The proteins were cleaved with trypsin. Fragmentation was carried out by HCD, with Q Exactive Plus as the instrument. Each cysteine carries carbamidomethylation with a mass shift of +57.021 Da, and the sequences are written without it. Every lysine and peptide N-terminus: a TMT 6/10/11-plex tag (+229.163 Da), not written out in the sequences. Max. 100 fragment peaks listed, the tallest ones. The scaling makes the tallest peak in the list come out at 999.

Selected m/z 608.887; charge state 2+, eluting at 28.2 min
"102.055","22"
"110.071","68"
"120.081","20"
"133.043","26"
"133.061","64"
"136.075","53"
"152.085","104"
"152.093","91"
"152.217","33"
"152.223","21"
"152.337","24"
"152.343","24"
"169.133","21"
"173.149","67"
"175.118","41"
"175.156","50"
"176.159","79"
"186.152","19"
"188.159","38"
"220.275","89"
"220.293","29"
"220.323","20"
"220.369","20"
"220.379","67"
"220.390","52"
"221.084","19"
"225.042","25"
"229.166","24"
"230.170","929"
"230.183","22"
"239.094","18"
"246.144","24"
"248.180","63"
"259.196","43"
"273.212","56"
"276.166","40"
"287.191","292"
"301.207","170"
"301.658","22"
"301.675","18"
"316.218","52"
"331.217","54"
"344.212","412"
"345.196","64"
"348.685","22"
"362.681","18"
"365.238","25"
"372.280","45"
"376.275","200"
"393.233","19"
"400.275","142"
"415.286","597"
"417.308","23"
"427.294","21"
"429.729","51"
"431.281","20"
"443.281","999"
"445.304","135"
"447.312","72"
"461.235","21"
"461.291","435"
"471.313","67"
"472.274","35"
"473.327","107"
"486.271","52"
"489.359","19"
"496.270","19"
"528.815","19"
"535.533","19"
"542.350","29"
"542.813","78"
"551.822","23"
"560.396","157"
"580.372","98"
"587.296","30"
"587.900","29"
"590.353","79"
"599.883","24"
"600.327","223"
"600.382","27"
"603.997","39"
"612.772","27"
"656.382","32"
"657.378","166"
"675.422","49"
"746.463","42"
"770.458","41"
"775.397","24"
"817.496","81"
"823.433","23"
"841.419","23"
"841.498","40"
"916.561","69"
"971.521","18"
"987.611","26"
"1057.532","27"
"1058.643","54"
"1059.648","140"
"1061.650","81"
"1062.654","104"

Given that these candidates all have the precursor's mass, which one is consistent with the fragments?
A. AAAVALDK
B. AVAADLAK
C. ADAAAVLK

Option: B; peptide: AVAADLAK. Matched b and y ion counts: 7 for A, 14 for B and 5 for C.

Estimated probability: 0.99
Ions assigned: whole tag = 230.17; a1 = 273.21; b1 = 301.21; a2 = 372.28; y1 = 376.28; b2 = 400.28; y2 = 447.31; b3 = 471.31; b4 = 542.35; y3 = 560.40; precursor-H2O²⁺ = 599.88; precursor-H2O²⁺ M+1 = 600.38; b5 = 657.38; y4 = 675.42; y5 = 746.46; b6 = 770.46; y6 = 817.50; b7 = 841.50; y7 = 916.56